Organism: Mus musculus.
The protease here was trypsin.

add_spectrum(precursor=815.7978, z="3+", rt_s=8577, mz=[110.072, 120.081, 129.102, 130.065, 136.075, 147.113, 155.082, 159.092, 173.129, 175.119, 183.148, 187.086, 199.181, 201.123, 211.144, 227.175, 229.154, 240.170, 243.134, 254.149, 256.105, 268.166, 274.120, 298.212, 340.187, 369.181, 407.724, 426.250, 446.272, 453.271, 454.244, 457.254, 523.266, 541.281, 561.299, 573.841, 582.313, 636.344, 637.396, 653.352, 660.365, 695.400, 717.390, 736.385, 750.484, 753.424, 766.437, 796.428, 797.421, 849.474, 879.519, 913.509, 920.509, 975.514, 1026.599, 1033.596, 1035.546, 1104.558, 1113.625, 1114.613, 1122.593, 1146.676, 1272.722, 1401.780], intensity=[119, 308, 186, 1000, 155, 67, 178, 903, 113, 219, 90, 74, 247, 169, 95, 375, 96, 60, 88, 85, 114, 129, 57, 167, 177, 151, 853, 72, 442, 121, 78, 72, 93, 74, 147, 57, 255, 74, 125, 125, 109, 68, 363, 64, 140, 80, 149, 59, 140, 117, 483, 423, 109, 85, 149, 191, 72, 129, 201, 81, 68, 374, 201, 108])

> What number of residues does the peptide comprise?
23 residues in total.

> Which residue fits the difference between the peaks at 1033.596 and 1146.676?
With a residue mass of 113.084, leucine or isoleucine (L/I) matches the gap of 113.080.

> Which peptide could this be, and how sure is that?
LLAPLELEPGLWSLVPGVDTVAR - secure

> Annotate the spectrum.
ion	m/z
y1	175.119
y4	446.272
y5	561.299
y6	660.365
y7	717.390
y8++	407.724
y9	913.509
y9++	457.254
y10	1026.599
y11	1113.625
b2	227.175
b3	298.212
b6	637.396
b7	750.484
b8	879.519
b10	1033.596
b11	1146.676
y8-H2O	796.428
y8-NH3	797.421
b13-H2O	1401.780
a2	199.181
internal-PG	155.082
internal-SL-CO	173.129
internal-PL-CO	183.148
internal-SL	201.123
internal-PL	211.144
internal-LE	243.134
internal-VPG	254.149
internal-WS-H2O	256.105
internal-PGL	268.166
internal-WS	274.120
internal-PLE	340.187
internal-PLEL	453.271
internal-PGLW	454.244
internal-PLELE	582.313
immonium W	159.092

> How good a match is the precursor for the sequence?
Calculated m/z: 815.7966; error: +1.5 ppm.